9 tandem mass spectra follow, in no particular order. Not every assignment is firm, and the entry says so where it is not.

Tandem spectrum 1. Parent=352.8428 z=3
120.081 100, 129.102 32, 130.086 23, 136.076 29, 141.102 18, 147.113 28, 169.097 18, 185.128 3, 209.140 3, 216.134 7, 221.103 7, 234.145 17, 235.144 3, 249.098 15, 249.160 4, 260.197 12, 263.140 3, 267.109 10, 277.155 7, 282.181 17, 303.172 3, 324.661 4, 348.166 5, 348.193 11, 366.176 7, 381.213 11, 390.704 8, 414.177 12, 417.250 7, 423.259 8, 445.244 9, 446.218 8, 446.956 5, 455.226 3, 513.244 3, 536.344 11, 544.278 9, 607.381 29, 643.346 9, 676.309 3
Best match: FEHVYFSK (0.99)
Modified residues: none
Intensity explained: 66%
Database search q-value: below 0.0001
Labelled peaks:
120.081 imm F
129.102 y1-H2O
130.086 y1-NH3
136.076 imm Y
147.113 y1
216.134 y2-H2O
234.145 y2
235.144 internal VY-CO
249.098 internal EH-H2O
263.140 internal VY
267.109 internal EH
348.166 internal EHV-H2O
366.176 internal EHV
381.213 y3
390.704 y6++
414.177 b3
446.218 y7-H2O++
455.226 y7++
513.244 b4
544.278 y4
643.346 y5
676.309 b5

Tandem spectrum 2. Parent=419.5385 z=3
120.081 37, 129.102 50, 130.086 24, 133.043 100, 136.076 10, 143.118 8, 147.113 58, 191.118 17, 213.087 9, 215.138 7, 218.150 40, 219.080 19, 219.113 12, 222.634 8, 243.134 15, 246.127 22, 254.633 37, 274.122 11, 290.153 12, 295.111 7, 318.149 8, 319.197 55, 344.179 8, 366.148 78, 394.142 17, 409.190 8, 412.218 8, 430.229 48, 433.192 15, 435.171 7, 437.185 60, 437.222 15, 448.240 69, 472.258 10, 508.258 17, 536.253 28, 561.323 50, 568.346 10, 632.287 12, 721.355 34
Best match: AFM(+15.99)AVC(+57.02)IETAK (0.99)
Modified residues: oxidation on M3 and carbamidomethylation on C6
Intensity explained: 85%
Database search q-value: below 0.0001
Labelled peaks:
120.081 imm F
129.102 y1-H2O
130.086 y1-NH3
133.043 imm C(cam)
147.113 y1
191.118 a2
215.138 internal IE-CO
218.150 y2
219.080 internal M(+15.99)A
219.113 b2
243.134 internal IE
246.127 internal C(+57.02)I-CO
274.122 internal C(+57.02)I
295.111 internal FM(+15.99)
318.149 internal M(+15.99)AV
319.197 y3
344.179 internal IET
366.148 b3
409.190 a4
430.229 y4-H2O
437.185 b4
448.240 y4
472.258 b5-CH4SO
508.258 a5
536.253 b5
561.323 y5
632.287 b6-CH4SO
721.355 y6

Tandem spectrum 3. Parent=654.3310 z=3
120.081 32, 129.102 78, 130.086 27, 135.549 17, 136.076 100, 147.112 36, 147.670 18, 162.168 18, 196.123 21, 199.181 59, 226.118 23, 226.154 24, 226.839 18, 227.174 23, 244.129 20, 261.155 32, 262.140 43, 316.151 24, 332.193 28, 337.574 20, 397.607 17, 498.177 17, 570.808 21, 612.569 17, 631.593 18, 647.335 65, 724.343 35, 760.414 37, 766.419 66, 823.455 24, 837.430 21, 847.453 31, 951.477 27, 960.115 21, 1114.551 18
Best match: IIMNHDINYSIDSLANK (0.99)
Modified residues: none
Intensity explained: 62%
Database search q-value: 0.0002
Labelled peaks:
129.102 y1-H2O
130.086 y1-NH3
136.076 imm Y
147.112 y1
199.181 a2
227.174 b2
244.129 y2-NH3
261.155 y2
316.151 internal SID
332.193 y3
498.177 internal MNHD
647.335 y6
724.343 b6
760.414 y7
837.430 b7
847.453 y8
951.477 b8
1114.551 b9

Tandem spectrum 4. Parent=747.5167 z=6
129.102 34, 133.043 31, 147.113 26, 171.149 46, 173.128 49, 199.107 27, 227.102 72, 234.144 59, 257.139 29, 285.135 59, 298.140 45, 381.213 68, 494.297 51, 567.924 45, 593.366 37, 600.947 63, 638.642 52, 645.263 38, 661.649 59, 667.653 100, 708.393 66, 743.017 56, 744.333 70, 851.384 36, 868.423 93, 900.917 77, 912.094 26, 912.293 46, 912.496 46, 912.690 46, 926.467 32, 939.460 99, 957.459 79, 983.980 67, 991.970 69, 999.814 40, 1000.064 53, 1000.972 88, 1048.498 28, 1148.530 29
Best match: HFSSDAVPHPRFYC(+57.02)VLSPEASEDDLNRLDSVAC(+57.02)DVLFSK (0.90)
Modified residues: carbamidomethylation on C14 and carbamidomethylation on C33
Intensity explained: 79%
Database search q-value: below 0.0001
Labelled peaks:
129.102 y1-H2O
133.043 imm C(cam)
147.113 y1
199.107 internal PE-CO
227.102 internal PE
234.144 y2
257.139 a2
285.135 b2
298.140 internal PEA
381.213 y3
494.297 y4
567.924 b14+++
593.366 y5
600.947 b15+++
638.642 b16+++
645.263 b6
667.653 b17+++
708.393 y6
743.017 b19+++
744.333 b7
851.384 b14++
868.423 y7
900.917 b15++
926.467 y16++
939.460 y8
957.459 b16++
983.980 y17++
991.970 b17-H2O++
1000.972 b17++
1048.498 y18++

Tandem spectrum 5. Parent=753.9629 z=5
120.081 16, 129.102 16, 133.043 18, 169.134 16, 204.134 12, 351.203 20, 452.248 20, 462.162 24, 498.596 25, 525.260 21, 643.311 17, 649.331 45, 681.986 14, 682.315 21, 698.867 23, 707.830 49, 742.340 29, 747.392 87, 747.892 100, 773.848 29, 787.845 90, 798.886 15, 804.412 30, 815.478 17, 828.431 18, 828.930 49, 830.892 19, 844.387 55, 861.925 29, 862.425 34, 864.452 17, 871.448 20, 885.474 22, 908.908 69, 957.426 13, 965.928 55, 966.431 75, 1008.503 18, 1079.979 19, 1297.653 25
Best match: SSPRAMLQHYNEC(+57.02)LENLDNPVTDEHHLLTFGK (0.99)
Modified residues: carbamidomethylation on C13
Intensity explained: 80%
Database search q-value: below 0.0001
Labelled peaks:
120.081 imm F
129.102 y1-H2O
133.043 imm C(cam)
204.134 y2
351.203 y3
452.248 y4
498.596 y13+++
643.311 b11++
649.331 y11++
681.986 b17+++
682.315 b17+++ 13C
698.867 y12++
707.830 b12++
747.392 y13++
747.892 y13++ 13C
787.845 b13++
804.412 y14++
815.478 y7
844.387 b14++
861.925 y15++
862.425 y15++ 13C
871.448 b8
908.908 b15++
957.426 b16-NH3++
965.928 b16++
966.431 b16++ 13C
1008.503 b9
1079.979 b18++
1297.653 y11

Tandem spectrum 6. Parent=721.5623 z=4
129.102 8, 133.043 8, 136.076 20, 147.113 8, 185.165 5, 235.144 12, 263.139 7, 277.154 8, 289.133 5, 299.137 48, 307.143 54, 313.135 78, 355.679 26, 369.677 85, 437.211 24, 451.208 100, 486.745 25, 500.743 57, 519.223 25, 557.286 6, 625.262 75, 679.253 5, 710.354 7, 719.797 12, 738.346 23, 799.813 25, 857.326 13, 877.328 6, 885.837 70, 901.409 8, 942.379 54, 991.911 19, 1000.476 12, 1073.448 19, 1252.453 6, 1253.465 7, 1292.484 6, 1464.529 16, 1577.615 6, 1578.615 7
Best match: C(+57.02)RNGHIYVIGDC(+57.02)GGAMERGTC(+57.02)PDC(+57.02)K (0.99)
Modified residues: carbamidomethylation on C1, carbamidomethylation on C12, carbamidomethylation on C21 and carbamidomethylation on C24
Intensity explained: 82%
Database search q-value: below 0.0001
Labelled peaks:
129.102 y1-H2O
133.043 a1
136.076 imm Y
147.113 y1
235.144 internal YV-CO
263.139 internal YV
277.154 internal IY
289.133 y2-H2O
307.143 y2
313.135 b5++
369.677 b6++
451.208 b7++
500.743 b8++
519.223 y4
557.286 b9++
625.262 b5
679.253 y5
710.354 a6
719.797 y13++
738.346 b6
799.813 y14++
857.326 y15++
877.328 y16-NH3++
885.837 y16++
901.409 b7
942.379 y17++
991.911 y18++
1000.476 b8
1073.448 y19++

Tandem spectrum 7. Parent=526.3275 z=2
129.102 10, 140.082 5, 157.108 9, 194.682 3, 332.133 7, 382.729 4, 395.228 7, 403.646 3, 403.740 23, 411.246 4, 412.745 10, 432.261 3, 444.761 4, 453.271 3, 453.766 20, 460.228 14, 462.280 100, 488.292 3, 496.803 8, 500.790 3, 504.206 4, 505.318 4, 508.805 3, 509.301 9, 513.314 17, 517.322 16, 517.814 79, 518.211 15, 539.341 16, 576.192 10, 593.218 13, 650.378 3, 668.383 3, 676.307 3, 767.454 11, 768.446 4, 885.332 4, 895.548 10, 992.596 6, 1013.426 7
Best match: unknown

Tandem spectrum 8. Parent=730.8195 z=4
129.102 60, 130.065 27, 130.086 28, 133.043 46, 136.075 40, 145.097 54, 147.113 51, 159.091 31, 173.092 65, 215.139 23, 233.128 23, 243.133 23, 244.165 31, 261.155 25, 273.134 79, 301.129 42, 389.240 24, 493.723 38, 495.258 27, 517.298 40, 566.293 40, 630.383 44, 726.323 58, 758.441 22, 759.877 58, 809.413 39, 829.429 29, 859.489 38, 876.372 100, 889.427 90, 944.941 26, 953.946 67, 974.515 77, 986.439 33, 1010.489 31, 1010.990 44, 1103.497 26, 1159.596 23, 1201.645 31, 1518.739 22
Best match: NWSEDEC(+57.02)IEYAHVTLSPYC(+57.02)AYANK (0.90)
Modified residues: carbamidomethylation on C7 and carbamidomethylation on C19
Intensity explained: 36%
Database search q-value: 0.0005
Labelled peaks:
129.102 y1-H2O
130.086 y1-NH3
133.043 imm C(cam)
136.075 imm Y
147.113 y1
159.091 imm W
261.155 y2
273.134 a2
301.129 b2
493.723 y8++
495.258 y4
566.293 y5
726.323 y6
986.439 y8

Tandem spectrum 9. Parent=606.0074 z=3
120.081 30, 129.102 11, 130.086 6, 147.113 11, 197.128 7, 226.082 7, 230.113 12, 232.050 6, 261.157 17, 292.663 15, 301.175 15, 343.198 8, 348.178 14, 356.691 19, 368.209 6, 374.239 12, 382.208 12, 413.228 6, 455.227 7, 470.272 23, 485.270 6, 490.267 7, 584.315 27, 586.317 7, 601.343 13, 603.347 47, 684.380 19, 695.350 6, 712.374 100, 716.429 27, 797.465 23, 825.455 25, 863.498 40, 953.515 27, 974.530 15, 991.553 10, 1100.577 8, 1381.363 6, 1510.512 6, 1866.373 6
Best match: ARIENQLQFLTQLNK (0.99)
Modified residues: none
Intensity explained: 86%
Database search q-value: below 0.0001
Labelled peaks:
120.081 imm F
129.102 y1-H2O
130.086 y1-NH3
147.113 y1
230.113 internal TQ
261.157 y2
292.663 b5++
343.198 internal LTQ
348.178 b6-NH3++
356.691 b6++
374.239 y3
413.228 b7++
470.272 b4
485.270 y4-NH3
490.267 internal QFLT
584.315 b5
586.317 y5-NH3
603.347 y5
684.380 a6
695.350 b6-NH3
712.374 b6
716.429 y6
797.465 a7
825.455 b7
863.498 y7
953.515 b8
974.530 y8-NH3
991.553 y8
1100.577 b9

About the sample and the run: For digestion, trypsin was used. Instrument = Orbitrap Exploris 480; fragmentation = HCD.